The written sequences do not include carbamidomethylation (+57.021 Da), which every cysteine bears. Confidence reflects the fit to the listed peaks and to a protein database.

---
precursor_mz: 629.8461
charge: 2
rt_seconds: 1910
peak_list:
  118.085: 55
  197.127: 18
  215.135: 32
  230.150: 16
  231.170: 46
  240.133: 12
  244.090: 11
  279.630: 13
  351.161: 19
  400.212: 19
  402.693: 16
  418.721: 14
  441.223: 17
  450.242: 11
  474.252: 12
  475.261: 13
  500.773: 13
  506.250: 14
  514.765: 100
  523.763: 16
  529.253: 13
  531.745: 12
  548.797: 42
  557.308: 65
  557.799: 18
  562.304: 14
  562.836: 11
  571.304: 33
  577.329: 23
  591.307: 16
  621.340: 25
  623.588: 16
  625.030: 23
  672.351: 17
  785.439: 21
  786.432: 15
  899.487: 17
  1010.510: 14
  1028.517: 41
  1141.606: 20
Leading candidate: EKLEATINELV, probability 99%
PTMs: none | Calculated mass: 1257.6816 Da | Mass error: -3.2 ppm | Matched intensity: 52% | Cleavages seen: 6 of 10 | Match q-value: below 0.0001 | From protein: Thioredoxin (TXN, P10599) | Position in protein: 95-105 | Taxon: Homo sapiens | Observed mass: 1257.678 Da
Ion assignments: y1 118.085, y2 231.170, y4 474.252, b5 571.304, b6 672.351, b7 785.439, b8 899.487, b8^2 450.242, b9 1028.517, b9^2 514.765, b10 1141.606, b2-H2O 240.133, b9-H2O 1010.510, b9-NH3^2 506.250, b10-H2O^2 562.304, a2 230.150, precursor-NH3^2 621.340, int. NE 244.090

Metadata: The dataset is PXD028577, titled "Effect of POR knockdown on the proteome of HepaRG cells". Sample from Homo sapiens. Sample conditions: strain: HepaRG; material: differentiated HepaRG cells. The protease used was trypsin. Analysis was carried out on 6550 iFunnel Q-TOF LC/MS.